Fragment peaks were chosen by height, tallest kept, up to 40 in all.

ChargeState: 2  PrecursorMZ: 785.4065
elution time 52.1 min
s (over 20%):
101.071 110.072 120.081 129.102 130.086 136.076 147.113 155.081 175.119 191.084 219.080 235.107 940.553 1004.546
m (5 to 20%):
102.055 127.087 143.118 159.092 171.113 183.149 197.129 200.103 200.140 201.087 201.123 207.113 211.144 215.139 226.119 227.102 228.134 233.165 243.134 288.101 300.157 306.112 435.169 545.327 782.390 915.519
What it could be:
1. M(+15.99)ASFIGAM(+15.99)AIADLVK, probability 90%
PTMs: oxidation on M1 and oxidation on M8 | Elemental formula: C69H116N16O21S2 | Share of listed intensity explained: 52% | Backbone bonds with an ion: 5 of 14 | Measured neutral mass: 1568.798 Da | Residues the ladder does not order: M1-A2, F4-I5, G6-I10, A11-V14
Labelled peaks: [(120.081, "imm F"), (129.102, "y1-H2O"), (130.086, "y1-NH3"), (147.113, "y1"), (155.081, "b2-CH4SO"), (191.084, "a2"), (219.080, "b2"), (288.101, "b3-H2O"), (300.157, "internal IAD"), (306.112, "b3"), (435.169, "b4-H2O"), (545.327, "y5"), (940.553, "y10-CH4SO"), (1004.546, "y10")]

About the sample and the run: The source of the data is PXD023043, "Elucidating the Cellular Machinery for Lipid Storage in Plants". The analysed material came from Nicotiana benthamiana. Sample details: material: leaf GFP affinity capture eluate; extract: GFP-Trap pull-down, in-gel trypsin digest. The proteins were cleaved with trypsin. Acquisition instrument: Q Exactive.